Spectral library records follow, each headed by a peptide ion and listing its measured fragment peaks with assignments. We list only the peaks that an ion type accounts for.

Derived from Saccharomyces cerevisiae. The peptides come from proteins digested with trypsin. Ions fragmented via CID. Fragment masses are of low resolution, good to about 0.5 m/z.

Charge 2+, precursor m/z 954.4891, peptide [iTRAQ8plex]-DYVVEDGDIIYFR
322.1,23(y2)  420.1,286(b1)  485.1,40(y3)  564.2,25(y9++)  583.2,157(b2)
654.3,53(a3)  682.3,287(b3)  711.3,860(y5)  712.3,84(y5 M+1)  781.3,251(b4)
826.3,35(y6)  883.4,999(y7)  884.4,32(y7 M+1)  910.5,158(b5)  945.4,35(precursor-H2O++)
998.5,223(y8)  1007.5,27(b6-H2O)  1025.4,949(b6)  1026.5,56(b6 M+1)  1082.6,44(b7)
1127.5,286(y9)  1197.5,558(b8)  1198.3,47(b8 M+1)  1226.5,340(y10)  1227.3,40(y10 M+1)
1310.8,115(b9)  1325.7,123(y11)  1423.7,174(b10)  1488.6,590(y12)  1489.6,48(y12 M+1)
1586.6,57(b11)  1733.8,43(b12)
Confidence: 99%

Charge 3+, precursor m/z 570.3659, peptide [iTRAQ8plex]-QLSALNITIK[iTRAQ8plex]
409.4,47(b5++)  451.2,605(y1)  452.2,70(y1 M+1)  466.2,80(b6++)  522.8,478(b7++)
564.4,132(y2)  620.9,999(b9-H2O++)  629.9,438(b9++)  665.6,187(y3)  704.4,25(b4)
817.4,24(b5)  931.5,35(b6)
Confidence: 99%